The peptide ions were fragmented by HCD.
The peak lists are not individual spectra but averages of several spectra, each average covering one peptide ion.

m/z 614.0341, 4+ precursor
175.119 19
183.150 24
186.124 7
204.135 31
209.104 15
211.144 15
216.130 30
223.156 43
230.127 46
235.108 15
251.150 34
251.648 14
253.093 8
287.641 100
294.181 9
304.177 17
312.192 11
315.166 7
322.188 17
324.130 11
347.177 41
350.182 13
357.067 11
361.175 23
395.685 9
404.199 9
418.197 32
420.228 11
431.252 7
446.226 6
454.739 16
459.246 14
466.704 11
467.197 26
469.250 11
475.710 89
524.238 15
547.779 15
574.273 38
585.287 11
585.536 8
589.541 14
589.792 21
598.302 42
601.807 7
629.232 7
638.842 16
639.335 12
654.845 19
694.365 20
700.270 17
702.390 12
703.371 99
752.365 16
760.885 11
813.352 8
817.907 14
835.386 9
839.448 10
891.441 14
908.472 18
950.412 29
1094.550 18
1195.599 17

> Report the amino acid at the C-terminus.
Residue: lysine (K).

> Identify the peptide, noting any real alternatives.
HIAHDFNDPLTWS[Phospho]HNRVEGK
How sure: confident, 99%

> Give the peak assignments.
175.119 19 unassigned
183.150 24 internal-PL-CO
186.124 7 y2-H2O
204.135 31 y2
209.104 15 internal-AH
211.144 15 internal-PL
216.130 30 unassigned
223.156 43 a2
230.127 46 b4^2
235.108 15 unassigned
251.150 34 b2
251.648 14 unassigned
253.093 8 internal-HD
287.641 100 b5^2
294.181 9 internal-PLT-H2O
304.177 17 b3-H2O
312.192 11 internal-PLT
315.166 7 y3-H2O
322.188 17 b3
324.130 11 internal-AHD
347.177 41 unassigned
350.182 13 unassigned
357.067 11 unassigned
361.175 23 b6^2
395.685 9 unassigned
404.199 9 unassigned
418.197 32 b7^2
420.228 11 y7^2
431.252 7 a4
446.226 6 unassigned
454.739 16 y8-H3PO4^2
459.246 14 b4
466.704 11 b8-H2O^2
467.197 26 b8-NH3^2
469.250 11 unassigned
475.710 89 b8^2
524.238 15 b9^2
547.779 15 y9-H3PO4^2
574.273 38 b5
585.287 11 unassigned
585.536 8 unassigned
589.541 14 p-H3PO4^4
589.792 21 p-H3PO4^4 M+1
598.302 42 y10-H3PO4^2
601.807 7 unassigned
629.232 7 unassigned
638.842 16 unassigned
639.335 12 unassigned
654.845 19 y11-H3PO4^2
694.365 20 unassigned
700.270 17 unassigned
702.390 12 y6
703.371 99 y12-H3PO4^2
752.365 16 y12^2
760.885 11 y13-H3PO4^2
813.352 8 unassigned
817.907 14 y14-H3PO4^2
835.386 9 b7
839.448 10 y7
891.441 14 y15-H3PO4^2
908.472 18 y8-H3PO4
950.412 29 b8
1094.550 18 y9-H3PO4
1195.599 17 y10-H3PO4

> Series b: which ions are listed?
b2, b3, b4, b5, b6, b7, b8 and b9.

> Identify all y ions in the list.
y2, y6, y7 and y12.

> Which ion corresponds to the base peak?
m/z 287.641 is b5^2: the first 5 residues (HIAHD), charge 2+.